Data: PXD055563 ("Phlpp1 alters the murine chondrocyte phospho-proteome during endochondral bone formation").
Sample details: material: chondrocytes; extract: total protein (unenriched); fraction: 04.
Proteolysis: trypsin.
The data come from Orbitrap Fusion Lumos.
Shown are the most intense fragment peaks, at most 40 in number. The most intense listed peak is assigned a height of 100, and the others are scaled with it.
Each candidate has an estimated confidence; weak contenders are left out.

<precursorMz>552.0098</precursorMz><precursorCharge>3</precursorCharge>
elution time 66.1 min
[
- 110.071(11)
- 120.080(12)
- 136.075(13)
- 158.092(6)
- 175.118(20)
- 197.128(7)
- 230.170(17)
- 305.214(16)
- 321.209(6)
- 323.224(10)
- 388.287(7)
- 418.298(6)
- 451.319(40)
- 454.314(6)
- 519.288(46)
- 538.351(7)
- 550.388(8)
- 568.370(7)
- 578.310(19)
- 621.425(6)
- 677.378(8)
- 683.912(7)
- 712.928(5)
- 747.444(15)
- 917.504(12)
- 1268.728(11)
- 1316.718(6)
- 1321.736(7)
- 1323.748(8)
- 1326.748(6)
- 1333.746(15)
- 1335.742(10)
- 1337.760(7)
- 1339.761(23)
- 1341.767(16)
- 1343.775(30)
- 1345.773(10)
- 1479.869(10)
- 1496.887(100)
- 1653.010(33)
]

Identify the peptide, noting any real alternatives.
1. (+304.21)-K(+304.21)GLIDSSGLR 99%

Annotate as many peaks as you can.
158.09 is y1-NH3; 175.12 is y1; 305.21 is whole tag; 454.31 is b3++; 519.29 is y5; 568.37 is b5++; 683.91 is b8++; 917.50 is y9

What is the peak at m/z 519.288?
The peak at m/z 519.288 belongs to y5, i.e. the last 5 residues (SSGLR), charge 1+.

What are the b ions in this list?
b3, b5 and b8.

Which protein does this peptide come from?
DBH-like monooxygenase protein 1 (Moxd1, Q9CXI3), residues 315 to 324.

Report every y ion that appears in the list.
y1, y5 and y9.